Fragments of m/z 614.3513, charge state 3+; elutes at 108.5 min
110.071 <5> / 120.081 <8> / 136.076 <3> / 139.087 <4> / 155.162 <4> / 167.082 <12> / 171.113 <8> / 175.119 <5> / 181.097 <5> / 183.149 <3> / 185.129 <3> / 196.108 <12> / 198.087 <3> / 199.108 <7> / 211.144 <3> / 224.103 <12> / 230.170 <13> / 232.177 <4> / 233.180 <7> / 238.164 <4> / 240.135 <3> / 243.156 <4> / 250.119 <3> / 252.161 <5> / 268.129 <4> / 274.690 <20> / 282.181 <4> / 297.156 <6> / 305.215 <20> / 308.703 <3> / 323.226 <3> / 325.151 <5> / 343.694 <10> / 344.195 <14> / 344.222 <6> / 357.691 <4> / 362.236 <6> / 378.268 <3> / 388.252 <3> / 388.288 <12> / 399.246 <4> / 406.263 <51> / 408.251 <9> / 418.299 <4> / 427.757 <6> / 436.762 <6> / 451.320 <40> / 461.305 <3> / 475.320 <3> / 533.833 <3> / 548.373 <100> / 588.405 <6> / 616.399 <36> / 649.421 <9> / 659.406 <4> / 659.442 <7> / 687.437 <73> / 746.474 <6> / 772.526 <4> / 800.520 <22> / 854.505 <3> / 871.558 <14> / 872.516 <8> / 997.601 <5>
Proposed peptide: [TMTpro]-TPLALAGS[Phospho]PTPK[TMTpro]
How sure: almost certain, 99%
PTMs: a TMTpro tag on the N-terminus, phosphorylation on S8 and a TMTpro tag on K12
Calculated mass: 1840.0356 Da
Precursor mass error: -1.9 ppm
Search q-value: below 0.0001
Protein: Protein Wiz (WIZ, O95785)
Precursor neutral mass: 1840.032 Da
Order not fixed by the main ion series: P2-L3, G7-S8
Fragment matches: PT-CO internal at 171.11, PT-H2O internal at 181.10, PL-CO internal at 183.15, LA internal at 185.13, PT internal at 199.11, PL internal at 211.14, y2^2 at 274.69, PLA internal at 282.18, whole tag at 305.22, a1 at 378.27, b1 at 406.26, y5-H3PO4^2 at 408.25, y6-H3PO4^2 at 436.76, y1 at 451.32, a2 at 475.32, y2 at 548.37, a3 at 588.41, b3 at 616.40, y3 at 649.42, a4 at 659.44, b4 at 687.44, y4 at 746.47, a5 at 772.53, b5 at 800.52, b6 at 871.56, y6-H3PO4 at 872.52, b8-H3PO4 at 997.60

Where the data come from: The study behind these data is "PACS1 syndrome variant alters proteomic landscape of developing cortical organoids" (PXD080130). Taxon: Homo sapiens. The peptides come from proteins digested with trypsin. Mass spectrometer: Orbitrap Fusion Lumos. Fragmentation method: HCD.